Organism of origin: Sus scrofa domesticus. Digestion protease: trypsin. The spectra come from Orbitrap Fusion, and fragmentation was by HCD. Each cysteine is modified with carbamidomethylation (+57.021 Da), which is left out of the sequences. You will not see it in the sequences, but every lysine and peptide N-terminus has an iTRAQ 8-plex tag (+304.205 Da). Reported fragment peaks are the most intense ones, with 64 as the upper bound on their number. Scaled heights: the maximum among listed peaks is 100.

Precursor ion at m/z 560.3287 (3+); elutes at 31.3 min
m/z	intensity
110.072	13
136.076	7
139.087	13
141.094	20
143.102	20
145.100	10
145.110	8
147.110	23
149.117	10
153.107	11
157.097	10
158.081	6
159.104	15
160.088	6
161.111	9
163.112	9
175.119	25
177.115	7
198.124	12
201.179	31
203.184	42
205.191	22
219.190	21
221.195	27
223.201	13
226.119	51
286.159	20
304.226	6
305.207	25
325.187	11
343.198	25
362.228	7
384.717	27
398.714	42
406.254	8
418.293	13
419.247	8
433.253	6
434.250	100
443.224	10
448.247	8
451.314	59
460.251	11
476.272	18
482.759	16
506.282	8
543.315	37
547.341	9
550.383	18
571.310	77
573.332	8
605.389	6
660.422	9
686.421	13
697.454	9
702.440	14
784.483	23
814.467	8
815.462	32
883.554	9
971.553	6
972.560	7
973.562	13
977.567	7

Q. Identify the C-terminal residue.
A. The residue is lysine (K).

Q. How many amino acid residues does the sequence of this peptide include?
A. Peptide length = 9 residues.

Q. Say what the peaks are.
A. y1 at 451.314, y2 at 550.383, y3 at 697.454, y4 at 784.483, y5 at 883.554, b1 at 434.250, b2 at 571.310, b2++ at 286.159, b4++ at 398.714, b5++ at 448.247, b6-H2O++ at 482.759, a1 at 406.254, a2 at 543.315, int PQV at 325.187, imm. H at 110.072

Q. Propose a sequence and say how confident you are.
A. {"EHPQVSFVK": "very strong"}

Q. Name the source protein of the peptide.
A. Glutaredoxin 3 (A0A8D1IYL5), residues 58 to 66; it is shared, with other genes numbering 21.